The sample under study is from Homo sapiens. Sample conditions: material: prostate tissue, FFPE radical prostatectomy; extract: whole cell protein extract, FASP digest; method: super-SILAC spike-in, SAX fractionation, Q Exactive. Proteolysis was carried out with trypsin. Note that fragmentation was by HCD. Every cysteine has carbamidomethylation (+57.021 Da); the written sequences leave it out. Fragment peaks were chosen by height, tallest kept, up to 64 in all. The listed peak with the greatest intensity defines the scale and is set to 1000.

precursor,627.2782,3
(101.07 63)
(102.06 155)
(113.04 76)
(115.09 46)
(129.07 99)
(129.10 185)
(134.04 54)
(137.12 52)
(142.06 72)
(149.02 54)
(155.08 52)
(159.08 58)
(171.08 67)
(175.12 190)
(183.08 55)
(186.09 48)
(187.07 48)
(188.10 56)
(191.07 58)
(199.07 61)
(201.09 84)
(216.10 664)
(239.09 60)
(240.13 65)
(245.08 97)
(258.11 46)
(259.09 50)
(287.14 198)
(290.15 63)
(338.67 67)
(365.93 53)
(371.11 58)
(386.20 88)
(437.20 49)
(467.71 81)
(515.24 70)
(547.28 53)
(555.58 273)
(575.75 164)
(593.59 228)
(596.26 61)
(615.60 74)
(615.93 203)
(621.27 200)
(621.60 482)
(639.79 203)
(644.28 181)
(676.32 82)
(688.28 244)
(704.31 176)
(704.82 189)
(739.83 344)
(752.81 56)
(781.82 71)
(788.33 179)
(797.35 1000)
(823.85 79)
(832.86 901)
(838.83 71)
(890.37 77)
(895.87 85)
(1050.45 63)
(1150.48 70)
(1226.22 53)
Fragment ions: 102.06 imm E | 159.08 internal AN(deam)-CO | 175.12 y1 | 183.08 internal AE-H2O | 186.09 internal NA | 187.07 internal AN(deam) | 188.10 a2 | 199.07 b2-NH3 | 201.09 internal AE | 216.10 b2 | 245.08 internal DE | 258.11 internal AN(deam)A | 259.09 internal EE | 287.14 b3 | 290.15 y2 | 338.67 y5++ | 467.71 y7++ | 547.28 y4 | 555.58 y14+++ | 575.75 y9++ | 593.59 y15+++ | 621.27 precursor-H2O+++ | 621.60 precursor-NH3+++ | 639.79 y10++ | 676.32 y5 | 704.31 y11++ | 704.82 y11++ M+1 | 739.83 y12++ | 788.33 y6-NH3 | 797.35 y13++ | 823.85 y14-H2O++ | 832.86 y14++ | 1150.48 y9
Call: TNAN(deam)AEKTDEEEKEDR (secure)
Modified residues: deamidation on N4
Chemical formula: C73H118N22O36
Monoisotopic mass: 1878.8079 Da
Error: +2.6 ppm
Protein's organism: Homo sapiens
Neutral mass: 1878.813 Da
Stretches of unproven order: T8-D9, K13-E14